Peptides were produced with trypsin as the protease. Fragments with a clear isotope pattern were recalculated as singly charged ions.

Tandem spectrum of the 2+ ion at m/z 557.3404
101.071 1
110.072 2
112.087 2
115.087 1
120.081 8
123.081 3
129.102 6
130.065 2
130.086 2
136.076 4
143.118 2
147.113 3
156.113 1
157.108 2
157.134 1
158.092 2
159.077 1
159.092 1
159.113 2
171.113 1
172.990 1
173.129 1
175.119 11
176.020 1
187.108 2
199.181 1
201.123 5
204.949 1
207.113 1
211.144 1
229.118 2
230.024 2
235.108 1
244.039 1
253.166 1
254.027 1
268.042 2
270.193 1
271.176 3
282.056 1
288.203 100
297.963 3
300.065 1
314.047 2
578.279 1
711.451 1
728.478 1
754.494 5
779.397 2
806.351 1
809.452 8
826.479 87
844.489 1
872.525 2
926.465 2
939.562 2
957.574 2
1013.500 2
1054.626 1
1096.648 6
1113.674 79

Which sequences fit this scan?
1) RLLQSLDIR [95%]

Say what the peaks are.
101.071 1 immonium Q
110.072 2 unassigned
112.087 2 immonium R-NH3
115.087 1 unassigned
120.081 8 unassigned
123.081 3 unassigned
129.102 6 unassigned
130.065 2 unassigned
130.086 2 unassigned
136.076 4 unassigned
143.118 2 unassigned
147.113 3 unassigned
156.113 1 unassigned
157.108 2 y1-H2O
157.134 1 unassigned
158.092 2 y1-NH3
159.077 1 unassigned
159.092 1 unassigned
159.113 2 unassigned
171.113 1 unassigned
172.990 1 unassigned
173.129 1 int. SL-CO
175.119 11 y1
176.020 1 unassigned
187.108 2 unassigned
199.181 1 unassigned
201.123 5 int. SL
204.949 1 unassigned
207.113 1 unassigned
211.144 1 unassigned
229.118 2 int. LD
230.024 2 unassigned
235.108 1 unassigned
244.039 1 unassigned
253.166 1 b2-NH3
254.027 1 unassigned
268.042 2 unassigned
270.193 1 b2
271.176 3 y2-NH3
282.056 1 unassigned
288.203 100 y2
297.963 3 unassigned
300.065 1 unassigned
314.047 2 unassigned
578.279 1 unassigned
711.451 1 b6
728.478 1 unassigned
754.494 5 unassigned
779.397 2 unassigned
806.351 1 unassigned
809.452 8 b7-NH3
826.479 87 b7
844.489 1 y7
872.525 2 unassigned
926.465 2 unassigned
939.562 2 b8
957.574 2 y8
1013.500 2 unassigned
1054.626 1 unassigned
1096.648 6 unassigned
1113.674 79 precursor